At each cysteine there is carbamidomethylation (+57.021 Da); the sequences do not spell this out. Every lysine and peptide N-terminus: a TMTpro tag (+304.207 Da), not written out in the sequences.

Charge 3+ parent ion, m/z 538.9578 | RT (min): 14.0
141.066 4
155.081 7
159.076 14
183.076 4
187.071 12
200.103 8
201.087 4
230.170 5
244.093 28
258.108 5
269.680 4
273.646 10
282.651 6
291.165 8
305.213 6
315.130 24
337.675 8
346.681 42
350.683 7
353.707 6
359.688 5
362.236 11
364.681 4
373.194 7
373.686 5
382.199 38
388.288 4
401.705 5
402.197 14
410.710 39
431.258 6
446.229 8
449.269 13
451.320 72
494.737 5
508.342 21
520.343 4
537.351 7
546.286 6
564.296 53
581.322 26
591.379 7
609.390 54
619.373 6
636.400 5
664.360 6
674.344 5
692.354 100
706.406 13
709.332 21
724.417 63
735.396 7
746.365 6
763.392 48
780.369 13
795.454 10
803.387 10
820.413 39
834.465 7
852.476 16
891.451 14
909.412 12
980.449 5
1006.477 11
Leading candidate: GSDQAGADASK (prob. 99%)
Modifications: only the fixed ones | Formula: C54[13C]14H113N15[15N]4O25 | Intensity explained: 66% | Bonds covered: 10 of 10 | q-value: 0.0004 | Protein: Band 4.1-like protein 2 (Epb41l2, O70318) | Residues: 14-24 | Neutral mass: 1613.852 Da
What each peak is: 692.354 b4 | 451.320 y1 | 724.417 y4 | 609.390 y3 | 564.296 b3 | 763.392 b5 | 820.413 b6 | 244.093 internal DQ | 315.130 internal DQA | 852.476 y6 | 159.076 internal AS | 891.451 b7 | 706.406 y4-H2O | 449.269 b2 | 187.071 internal AD | 1006.477 b8 | 362.236 b1 | 803.387 b6-NH3 | 795.454 y5 | 200.103 internal QA | 591.379 y3-H2O | 735.396 a5 | 834.465 y6-H2O | 431.258 b2-H2O | 546.286 b3-H2O | 664.360 a4 | 353.707 y4-H2O^2 | 305.213 whole tag | 746.365 b5-NH3 | 258.108 internal ADA | 674.344 b4-H2O | 520.343 y2-H2O | 141.066 internal AS-H2O | 269.680 y2^2

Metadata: The sample was prepared from Mus musculus. Sample details: extract: streptavidin-enriched biotinylated proteins; fraction: fraction 1. Peptides were produced with trypsin as the protease. Fragmentation: HCD.